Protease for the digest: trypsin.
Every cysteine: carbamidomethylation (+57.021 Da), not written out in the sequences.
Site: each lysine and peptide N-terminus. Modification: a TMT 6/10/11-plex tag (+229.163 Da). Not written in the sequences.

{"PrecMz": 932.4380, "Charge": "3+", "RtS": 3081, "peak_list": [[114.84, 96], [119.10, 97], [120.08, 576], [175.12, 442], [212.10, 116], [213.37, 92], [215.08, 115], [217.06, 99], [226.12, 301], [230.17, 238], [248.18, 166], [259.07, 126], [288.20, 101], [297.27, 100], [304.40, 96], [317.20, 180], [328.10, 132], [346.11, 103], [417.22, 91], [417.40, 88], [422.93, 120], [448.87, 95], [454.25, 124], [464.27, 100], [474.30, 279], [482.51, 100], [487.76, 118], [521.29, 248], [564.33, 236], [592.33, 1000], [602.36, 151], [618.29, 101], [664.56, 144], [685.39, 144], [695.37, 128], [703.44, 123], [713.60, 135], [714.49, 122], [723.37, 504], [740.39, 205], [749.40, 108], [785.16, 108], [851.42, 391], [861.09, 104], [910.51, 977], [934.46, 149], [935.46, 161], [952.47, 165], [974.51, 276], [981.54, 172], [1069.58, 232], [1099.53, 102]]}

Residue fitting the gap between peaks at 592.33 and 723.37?
With a residue mass of 131.04, methionine (M) matches the gap of 131.04.

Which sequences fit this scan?
#1 SFGAMQTFNSSEM[+15.9949]SAPQM[+15.9949]QSVLR (very high)

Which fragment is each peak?
y1: 175.12
y2: 288.20
y4: 474.30
y5: 602.36
y6: 749.40
y8: 974.51
y8^2: 487.76
b1: 317.20
b2: 464.27
b3: 521.29
b4: 592.33
b5: 723.37
b6: 851.42
b7: 952.47
y6-64: 685.39
y8-64: 910.51
y9-64: 981.54
b7-18: 934.46
a4: 564.33
a5: 695.37
internal PQ: 226.12
imm F: 120.08
tag ion: 230.17
b7-18 isotope: 935.46